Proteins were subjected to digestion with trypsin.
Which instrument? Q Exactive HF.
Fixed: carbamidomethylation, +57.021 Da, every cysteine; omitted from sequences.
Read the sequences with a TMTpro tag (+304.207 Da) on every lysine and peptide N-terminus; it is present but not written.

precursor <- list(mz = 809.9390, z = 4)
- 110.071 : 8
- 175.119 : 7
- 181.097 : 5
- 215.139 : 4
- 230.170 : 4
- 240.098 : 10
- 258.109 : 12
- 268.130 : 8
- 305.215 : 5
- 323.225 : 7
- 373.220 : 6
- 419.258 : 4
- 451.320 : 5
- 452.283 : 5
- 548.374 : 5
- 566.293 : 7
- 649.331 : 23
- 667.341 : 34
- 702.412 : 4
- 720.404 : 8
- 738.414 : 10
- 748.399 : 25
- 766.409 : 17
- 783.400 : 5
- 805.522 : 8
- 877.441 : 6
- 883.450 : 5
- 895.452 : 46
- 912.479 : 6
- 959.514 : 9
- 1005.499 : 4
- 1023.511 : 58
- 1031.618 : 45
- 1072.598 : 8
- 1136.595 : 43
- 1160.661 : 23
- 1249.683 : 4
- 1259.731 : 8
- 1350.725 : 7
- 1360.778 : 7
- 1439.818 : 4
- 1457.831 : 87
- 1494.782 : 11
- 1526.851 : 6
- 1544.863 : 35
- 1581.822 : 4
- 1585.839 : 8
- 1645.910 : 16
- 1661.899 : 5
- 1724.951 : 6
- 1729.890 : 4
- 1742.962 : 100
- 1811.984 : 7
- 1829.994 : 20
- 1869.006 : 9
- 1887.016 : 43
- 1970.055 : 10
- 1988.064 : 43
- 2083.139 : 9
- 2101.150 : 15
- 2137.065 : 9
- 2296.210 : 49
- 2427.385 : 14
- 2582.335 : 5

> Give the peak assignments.
1742.962,y13
1457.831,y10
1023.511,b6
895.452,b5
1031.618,y6
1887.016,y15
1136.595,b7
1988.064,y16
1544.863,y11
667.341,b3
748.399,b4-H2O
649.331,b3-H2O
1160.661,y7
1829.994,y14
766.409,b4
1645.910,y12
2101.150,y17
258.109,internal-EQ
1494.782,b11
1970.055,y16-H2O
240.098,internal-EQ-H2O
738.414,a4
1869.006,y15-H2O
2083.139,y17-H2O
959.514,b6-CH4SO
1259.731,y8
805.522,y4
1072.598,b7-CH4SO
1360.778,y9
566.293,b2
175.119,y1
1811.984,y14-H2O
1350.725,b9
877.441,b5-H2O
373.220,y3
1724.951,y13-H2O
1526.851,y11-H2O
305.215,intact tag
702.412,b4-CH4SO
1249.683,b8
1439.818,y10-H2O
215.139,internal-LT
1005.499,b6-H2O
419.258,b1

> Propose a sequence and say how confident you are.
1. NM[Oxidation]TVEQLLTGSPTSPTVEPEKPTR, probability 99%

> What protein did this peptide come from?
(E3-independent) E2 ubiquitin-conjugating enzyme (Ube2o, A0A8I6A0W6), residues 826 to 849.

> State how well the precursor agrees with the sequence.
Compared with the calculated m/z (809.9387), the error amounts to +0.4 ppm.

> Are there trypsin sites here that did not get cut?
It has none.